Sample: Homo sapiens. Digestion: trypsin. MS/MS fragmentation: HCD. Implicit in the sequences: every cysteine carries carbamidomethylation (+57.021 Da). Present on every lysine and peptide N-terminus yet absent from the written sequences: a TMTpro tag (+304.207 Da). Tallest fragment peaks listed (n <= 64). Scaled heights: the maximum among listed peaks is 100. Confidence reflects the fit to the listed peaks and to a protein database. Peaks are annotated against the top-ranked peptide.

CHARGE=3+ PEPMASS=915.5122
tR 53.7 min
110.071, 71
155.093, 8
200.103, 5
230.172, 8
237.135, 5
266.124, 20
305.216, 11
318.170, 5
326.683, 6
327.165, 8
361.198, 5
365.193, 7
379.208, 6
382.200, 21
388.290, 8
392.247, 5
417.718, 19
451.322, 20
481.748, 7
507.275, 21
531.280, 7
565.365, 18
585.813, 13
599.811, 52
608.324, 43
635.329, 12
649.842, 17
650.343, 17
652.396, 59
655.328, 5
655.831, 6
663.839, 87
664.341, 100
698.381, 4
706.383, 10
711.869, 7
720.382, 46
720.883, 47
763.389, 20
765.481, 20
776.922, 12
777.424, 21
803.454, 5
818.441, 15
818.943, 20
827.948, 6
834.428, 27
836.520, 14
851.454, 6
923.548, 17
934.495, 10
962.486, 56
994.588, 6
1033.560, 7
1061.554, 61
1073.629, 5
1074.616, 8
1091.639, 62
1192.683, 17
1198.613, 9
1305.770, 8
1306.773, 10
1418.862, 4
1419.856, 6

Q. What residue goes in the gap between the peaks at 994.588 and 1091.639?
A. The observed gap, 97.051, agrees with the residue mass of proline (P), 97.053.

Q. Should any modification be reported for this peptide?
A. No, nothing to report.

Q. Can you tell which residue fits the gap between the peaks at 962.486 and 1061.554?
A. The residue matching the gap of 99.068 is valine (V), residue mass 99.068.

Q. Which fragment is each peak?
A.
m/z 110.071: Imm-H
m/z 200.103: int(QA)
m/z 237.135: int(VH)
m/z 266.124: int(HQ)
m/z 305.216: cleaved tag
m/z 327.165: int(PASA)
m/z 365.193: int(QVH)
m/z 379.208: int(HQL)
m/z 392.247: b1
m/z 451.322: y1
m/z 507.275: b2
m/z 565.365: y2
m/z 599.811: b8(2+)
m/z 635.329: b3
m/z 652.396: y3
m/z 655.328: b9-NH3(2+)
m/z 655.831: b9-NH3(2+) M+1
m/z 663.839: b9(2+)
m/z 664.341: b9(2+) M+1
m/z 711.869: b10-NH3(2+)
m/z 720.382: b10(2+)
m/z 720.883: b10(2+) M+1
m/z 763.389: b4
m/z 765.481: y4
m/z 776.922: b11(2+)
m/z 777.424: b11(2+) M+1
m/z 818.441: b12-H2O(2+)
m/z 818.943: b12-NH3(2+)
m/z 834.428: b5
m/z 836.520: y5
m/z 923.548: y6
m/z 934.495: a6
m/z 962.486: b6
m/z 994.588: y7
m/z 1033.560: a7
m/z 1061.554: b7
m/z 1073.629: y8-H2O
m/z 1074.616: y8-NH3
m/z 1091.639: y8
m/z 1192.683: y9
m/z 1198.613: b8
m/z 1305.770: y10
m/z 1306.773: y10 M+1
m/z 1418.862: y11
m/z 1419.856: y11 M+1

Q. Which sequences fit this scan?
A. SDQQAQVHQLLTPASAISNK - 99%

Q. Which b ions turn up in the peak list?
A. b1, b2, b3, b4, b5, b6, b7, b8, b9, b10 and b11.

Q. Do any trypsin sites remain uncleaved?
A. It has none.

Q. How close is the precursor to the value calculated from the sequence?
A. A theoretical m/z of 915.5111 puts the error at +1.2 ppm.